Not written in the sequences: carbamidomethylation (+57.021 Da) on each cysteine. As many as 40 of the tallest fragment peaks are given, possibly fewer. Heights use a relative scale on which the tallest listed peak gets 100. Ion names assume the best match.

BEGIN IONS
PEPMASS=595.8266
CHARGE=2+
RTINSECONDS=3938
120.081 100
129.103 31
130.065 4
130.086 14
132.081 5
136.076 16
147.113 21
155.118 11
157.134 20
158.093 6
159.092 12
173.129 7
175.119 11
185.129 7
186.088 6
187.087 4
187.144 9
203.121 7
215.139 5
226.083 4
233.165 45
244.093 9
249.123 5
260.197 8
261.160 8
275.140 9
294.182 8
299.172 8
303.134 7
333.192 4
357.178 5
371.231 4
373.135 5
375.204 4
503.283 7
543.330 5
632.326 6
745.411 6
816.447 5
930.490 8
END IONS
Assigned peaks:
147.11 → y1 +K
260.20 → y2 +L
503.28 → y4 +NE
632.33 → y5 +E
745.41 → y6 +L
816.45 → y7 +A
930.49 → y8 +N
261.16 → b2 +FI
375.20 → b3 +N
129.10 → y1-H2O
130.09 → y1-NH3
371.23 → y3-H2O
233.17 → a2
157.13 → int AL-CO
158.09 → int NA-CO
185.13 → int AL
186.09 → int NA
226.08 → int EN-H2O
244.09 → int EN
299.17 → int INA
357.18 → int LEN
373.14 → int ENE
120.08 → imm F
Candidate peptides: {"FINALENELK": "firm, 99%"}
PTMs: none | Molecular formula: C54H87N13O17 | Calculated mass: 1189.6343 Da | Explained intensity: 72% | Protein: Factor H binding protein B domain-containing protein (TDE_0108, Q73RI0) | Residues whose order the peaks leave open: F1-I2, N7-E8

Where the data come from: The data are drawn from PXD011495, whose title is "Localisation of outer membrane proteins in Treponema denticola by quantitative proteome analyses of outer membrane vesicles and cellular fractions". The sample comes from Treponema denticola ATCC 35405. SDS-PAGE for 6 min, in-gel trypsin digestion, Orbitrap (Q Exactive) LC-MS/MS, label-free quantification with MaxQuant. The sample: strain: ATCC 35405. Peptides were generated by digestion with trypsin. The peptide ions were fragmented by HCD; the mass spectrometer was Q Exactive.